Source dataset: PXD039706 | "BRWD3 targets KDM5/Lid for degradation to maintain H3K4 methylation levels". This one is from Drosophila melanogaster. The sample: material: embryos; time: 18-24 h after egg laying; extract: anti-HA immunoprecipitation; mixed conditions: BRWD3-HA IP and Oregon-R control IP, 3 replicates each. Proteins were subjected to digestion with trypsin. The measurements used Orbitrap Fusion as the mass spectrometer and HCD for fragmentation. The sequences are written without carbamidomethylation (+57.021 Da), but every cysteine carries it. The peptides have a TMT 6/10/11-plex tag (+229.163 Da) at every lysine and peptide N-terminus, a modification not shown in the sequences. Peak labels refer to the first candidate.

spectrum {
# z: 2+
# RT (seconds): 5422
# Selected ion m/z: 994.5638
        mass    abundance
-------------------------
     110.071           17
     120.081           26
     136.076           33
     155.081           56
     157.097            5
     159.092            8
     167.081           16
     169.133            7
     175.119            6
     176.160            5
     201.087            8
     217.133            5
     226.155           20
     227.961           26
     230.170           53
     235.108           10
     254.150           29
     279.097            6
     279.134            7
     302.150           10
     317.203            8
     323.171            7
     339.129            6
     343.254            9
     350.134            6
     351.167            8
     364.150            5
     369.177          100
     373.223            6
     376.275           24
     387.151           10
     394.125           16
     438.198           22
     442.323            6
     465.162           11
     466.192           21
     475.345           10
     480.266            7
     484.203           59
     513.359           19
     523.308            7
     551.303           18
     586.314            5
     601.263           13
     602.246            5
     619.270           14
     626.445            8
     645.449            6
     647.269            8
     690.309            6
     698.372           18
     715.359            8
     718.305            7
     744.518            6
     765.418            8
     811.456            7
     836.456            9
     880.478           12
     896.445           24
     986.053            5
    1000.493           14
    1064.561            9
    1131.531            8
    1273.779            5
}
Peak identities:
y1 376.28
y2 475.35
y4 645.45
y5 744.52
y10 1273.78
b3 586.31
b4 715.36
b7 1000.49
b8 1131.53
parent-NH3++ 986.05
tag ion 230.17
Leading candidate: NNQEGLDMLVGLVK
Confidence in the match: fairly confident, 90%
Formula: C81[13C]8H152N20[15N]2O26S
Share of listed intensity explained: 15%
Species: Drosophila melanogaster
Precursor neutral mass: 1987.113 Da
Order not shown by the fragments: N1-Q3, G5-D7, G11-L12